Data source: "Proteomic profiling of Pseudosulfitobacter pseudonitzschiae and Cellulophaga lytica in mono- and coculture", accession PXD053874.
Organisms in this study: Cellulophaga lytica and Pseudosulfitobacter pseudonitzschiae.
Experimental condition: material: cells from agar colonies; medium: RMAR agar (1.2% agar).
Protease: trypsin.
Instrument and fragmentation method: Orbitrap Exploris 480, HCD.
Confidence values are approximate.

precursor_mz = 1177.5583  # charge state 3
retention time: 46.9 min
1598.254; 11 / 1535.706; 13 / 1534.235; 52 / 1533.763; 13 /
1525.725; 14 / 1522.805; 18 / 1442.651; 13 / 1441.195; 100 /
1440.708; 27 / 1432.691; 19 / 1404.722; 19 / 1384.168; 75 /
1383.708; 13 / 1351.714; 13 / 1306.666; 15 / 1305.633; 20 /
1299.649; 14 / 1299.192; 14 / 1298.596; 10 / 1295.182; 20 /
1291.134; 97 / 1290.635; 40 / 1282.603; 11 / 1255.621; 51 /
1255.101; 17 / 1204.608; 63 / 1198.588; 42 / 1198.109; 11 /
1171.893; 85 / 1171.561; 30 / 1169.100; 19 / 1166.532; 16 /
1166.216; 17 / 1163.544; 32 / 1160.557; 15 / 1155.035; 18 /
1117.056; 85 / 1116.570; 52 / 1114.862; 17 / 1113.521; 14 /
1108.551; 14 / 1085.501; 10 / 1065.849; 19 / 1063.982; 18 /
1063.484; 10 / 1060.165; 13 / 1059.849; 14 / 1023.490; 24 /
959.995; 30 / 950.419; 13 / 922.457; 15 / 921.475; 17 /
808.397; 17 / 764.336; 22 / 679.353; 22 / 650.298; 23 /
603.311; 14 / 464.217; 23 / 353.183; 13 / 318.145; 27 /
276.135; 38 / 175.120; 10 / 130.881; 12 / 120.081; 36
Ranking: {"STFQWNWAN[+0.9840]YPTDRKDDVTPWLEAFTNAR": "tentative, 40%"}
Precursor neutral mass: 3529.653 Da
Matched peaks: {"imm F": 120.081, "y1": 175.120, "FQ internal": 276.135, "b3-H2O": 318.145, "b4": 464.217, "b5": 650.298, "y6": 679.353, "b6": 764.336, "y7": 808.397, "y8": 921.475, "b7": 950.419, "y16^2+": 959.995, "b17^2+": 1063.982, "y27^3+": 1114.862, "y19^2+": 1116.570, "b19-H2O^2+": 1155.035, "p-H2O^3+": 1171.561, "p-NH3^3+": 1171.893, "y20^2+": 1198.109, "y10": 1204.608, "y21^2+": 1255.621, "y22-NH3^2+": 1282.603, "y22^2+": 1291.134, "y11": 1305.633, "y23^2+": 1384.168, "y12": 1404.722, "y24-NH3^2+": 1432.691, "y24^2+": 1441.195, "y25-NH3^2+": 1525.725, "y25^2+": 1534.235, "b25^2+": 1535.706, "y26^2+": 1598.254}